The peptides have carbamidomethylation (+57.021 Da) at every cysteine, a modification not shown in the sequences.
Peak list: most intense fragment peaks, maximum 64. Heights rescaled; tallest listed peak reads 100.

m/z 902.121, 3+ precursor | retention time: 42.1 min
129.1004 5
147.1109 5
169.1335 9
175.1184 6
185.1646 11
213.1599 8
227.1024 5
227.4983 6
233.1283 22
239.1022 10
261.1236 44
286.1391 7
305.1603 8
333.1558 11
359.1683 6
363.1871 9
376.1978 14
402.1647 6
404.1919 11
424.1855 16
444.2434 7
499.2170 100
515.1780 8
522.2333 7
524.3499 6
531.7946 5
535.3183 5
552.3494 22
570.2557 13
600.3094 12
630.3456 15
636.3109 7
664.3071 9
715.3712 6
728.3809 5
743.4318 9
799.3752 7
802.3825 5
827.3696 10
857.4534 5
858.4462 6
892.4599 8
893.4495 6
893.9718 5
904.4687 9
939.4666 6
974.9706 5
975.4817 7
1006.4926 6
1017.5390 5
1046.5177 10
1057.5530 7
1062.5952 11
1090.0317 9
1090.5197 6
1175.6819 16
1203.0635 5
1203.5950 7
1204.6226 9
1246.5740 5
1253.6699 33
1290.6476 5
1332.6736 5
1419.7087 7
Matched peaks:
ion	m/z
y1	175.1184
y6	600.3094
y8	857.4534
y10	1057.5530
y11	1204.6226
y12	1332.6736
y17^2	939.4666
y18^2	974.9706
y20^2	1090.0317
y22^2	1203.0635
y22^3	802.3825
y23^2	1246.5740
b2	213.1599
a2	185.1646
Candidate: LVSPETEASEESLQFSLEKPAAGER
P(correct): 90%
PTMs: none | Theoretical neutral mass: 2703.3239 Da | Intensity explained: 15% | Bonds covered: 11 of 24 | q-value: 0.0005 | Protein match: TP53-binding protein 1 (TP53BP1, E1BDS6) | Precursor neutral mass: 2703.341 Da | Stretches of unproven order: L1-V2, P4-E5, T6-E7, S9-L13, S16-L17, E18-K19, P20-E24

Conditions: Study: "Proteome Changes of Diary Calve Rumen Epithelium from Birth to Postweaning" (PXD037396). Species: Bos taurus. Conditions of this sample: strain: Holstein; material: rumen epithelium. Enzyme used for proteolysis: trypsin. Tandem mass spectra were obtained on Q Exactive HF by means of HCD fragmentation.